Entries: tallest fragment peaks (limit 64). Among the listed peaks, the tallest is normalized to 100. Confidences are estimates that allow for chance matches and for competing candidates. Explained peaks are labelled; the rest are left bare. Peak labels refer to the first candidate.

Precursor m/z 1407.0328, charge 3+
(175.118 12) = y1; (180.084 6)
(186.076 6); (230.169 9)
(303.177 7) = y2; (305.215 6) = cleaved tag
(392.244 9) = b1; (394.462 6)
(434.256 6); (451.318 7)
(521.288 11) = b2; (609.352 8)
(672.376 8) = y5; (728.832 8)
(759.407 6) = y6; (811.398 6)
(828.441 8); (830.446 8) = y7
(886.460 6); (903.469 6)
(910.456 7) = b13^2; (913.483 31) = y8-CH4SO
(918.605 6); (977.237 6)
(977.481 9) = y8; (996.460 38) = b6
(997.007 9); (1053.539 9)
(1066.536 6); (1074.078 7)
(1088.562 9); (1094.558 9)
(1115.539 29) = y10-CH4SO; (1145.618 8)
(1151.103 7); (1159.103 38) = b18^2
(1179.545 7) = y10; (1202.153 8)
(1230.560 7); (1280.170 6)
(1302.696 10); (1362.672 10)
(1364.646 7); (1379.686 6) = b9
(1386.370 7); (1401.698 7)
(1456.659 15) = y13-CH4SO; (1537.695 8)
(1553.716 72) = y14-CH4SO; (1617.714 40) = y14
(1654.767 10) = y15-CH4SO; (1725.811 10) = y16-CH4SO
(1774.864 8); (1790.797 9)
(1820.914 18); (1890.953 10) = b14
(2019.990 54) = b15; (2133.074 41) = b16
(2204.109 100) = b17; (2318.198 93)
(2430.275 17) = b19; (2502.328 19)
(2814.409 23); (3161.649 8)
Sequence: [TMTpro]-SEAW[Dioxidation]ADNRLPLTEAELALIATPPEDSDM[Oxidation]ASLQQQR
Estimated confidence: 0.85
Elemental formula: C173[13C]7H289N47[15N]2O65S | Monoisotopic mass: 4218.0711 Da | Precursor error: +1.3 ppm | Cleavages seen: 19 of 34 | Protein match: Perilipin-3 (Plin3, Q9DBG5) | Position in protein: 200-234 | Organism: Mus musculus | Neutral mass: 4218.077 Da | Residues the ladder does not order: A3-D6, N7-L9, P10-E13, A20-T21, P22-D25, S26-D27, L31-Q33

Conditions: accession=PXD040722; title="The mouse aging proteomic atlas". The material is from Mus musculus. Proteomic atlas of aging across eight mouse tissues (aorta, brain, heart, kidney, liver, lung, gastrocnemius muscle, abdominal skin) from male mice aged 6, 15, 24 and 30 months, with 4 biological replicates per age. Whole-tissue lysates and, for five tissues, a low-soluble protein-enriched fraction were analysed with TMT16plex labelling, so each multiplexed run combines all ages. Conditions of this sample: strain: C57BL/6J; genotype: wild type; mixed in run: ages 6, 15, 24 and 30 months. Protease used: trypsin. MS instrument: Orbitrap Fusion Lumos.